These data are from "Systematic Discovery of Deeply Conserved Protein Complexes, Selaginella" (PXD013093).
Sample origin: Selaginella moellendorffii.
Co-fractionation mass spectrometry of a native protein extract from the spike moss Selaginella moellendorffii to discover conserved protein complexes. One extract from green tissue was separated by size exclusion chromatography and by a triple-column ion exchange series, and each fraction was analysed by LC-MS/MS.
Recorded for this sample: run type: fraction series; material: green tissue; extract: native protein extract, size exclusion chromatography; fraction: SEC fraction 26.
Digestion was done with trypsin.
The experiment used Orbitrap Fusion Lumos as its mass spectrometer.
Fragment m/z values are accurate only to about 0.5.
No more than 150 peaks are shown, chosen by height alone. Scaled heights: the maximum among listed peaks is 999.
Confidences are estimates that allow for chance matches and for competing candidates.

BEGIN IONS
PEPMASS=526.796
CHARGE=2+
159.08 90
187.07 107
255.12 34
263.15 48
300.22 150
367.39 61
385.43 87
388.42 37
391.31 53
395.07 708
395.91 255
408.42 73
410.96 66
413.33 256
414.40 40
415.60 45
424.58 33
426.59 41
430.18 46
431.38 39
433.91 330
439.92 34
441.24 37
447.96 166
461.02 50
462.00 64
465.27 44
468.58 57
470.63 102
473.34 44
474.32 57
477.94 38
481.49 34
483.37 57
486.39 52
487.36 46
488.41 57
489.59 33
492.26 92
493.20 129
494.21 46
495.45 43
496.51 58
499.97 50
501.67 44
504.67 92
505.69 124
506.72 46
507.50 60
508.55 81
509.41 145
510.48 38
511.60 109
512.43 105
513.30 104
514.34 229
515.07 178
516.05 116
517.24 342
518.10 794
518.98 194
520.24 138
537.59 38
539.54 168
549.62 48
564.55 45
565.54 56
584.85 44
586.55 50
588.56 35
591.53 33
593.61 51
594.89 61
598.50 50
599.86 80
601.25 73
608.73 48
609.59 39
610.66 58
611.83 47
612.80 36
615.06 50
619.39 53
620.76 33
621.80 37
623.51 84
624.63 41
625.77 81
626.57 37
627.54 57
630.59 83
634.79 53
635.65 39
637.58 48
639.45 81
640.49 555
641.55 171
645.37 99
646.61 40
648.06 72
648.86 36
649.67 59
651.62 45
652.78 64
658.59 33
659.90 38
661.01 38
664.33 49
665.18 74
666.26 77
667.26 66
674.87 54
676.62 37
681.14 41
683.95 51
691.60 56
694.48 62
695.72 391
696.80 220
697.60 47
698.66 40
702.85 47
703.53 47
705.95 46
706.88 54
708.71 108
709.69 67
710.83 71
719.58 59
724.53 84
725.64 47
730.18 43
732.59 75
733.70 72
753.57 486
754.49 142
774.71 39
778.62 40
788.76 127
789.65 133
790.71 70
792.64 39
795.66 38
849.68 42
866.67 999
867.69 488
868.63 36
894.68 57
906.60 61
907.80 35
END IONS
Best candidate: SVLITMFNK (confidence 99%)
Calculated mass: 1051.5736 Da | Matched intensity: 37% | Bond coverage: 7 of 8 | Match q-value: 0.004 | Measured neutral mass: 1051.577 Da | Order not shown by the fragments: S1-V2
Ion assignments: 408.42 [y3] | 539.54 [y4] | 640.49 [y5] | 753.57 [y6] | 866.67 [y7] | 433.91 [y7++] | 187.07 [b2] | 300.22 [b3] | 413.33 [b4] | 514.34 [b5] | 645.37 [b6] | 792.64 [b7] | 906.60 [b8] | 623.51 [y5-NH3] | 496.51 [b5-H2O] | 627.54 [b6-H2O] | 159.08 [a2] | 518.10 [precursor-H2O++] | 414.40 [b4 13C] | 624.63 [y5-NH3 13C] | 641.55 [y5 13C] | 754.49 [y6 13C] | 867.69 [y7 13C]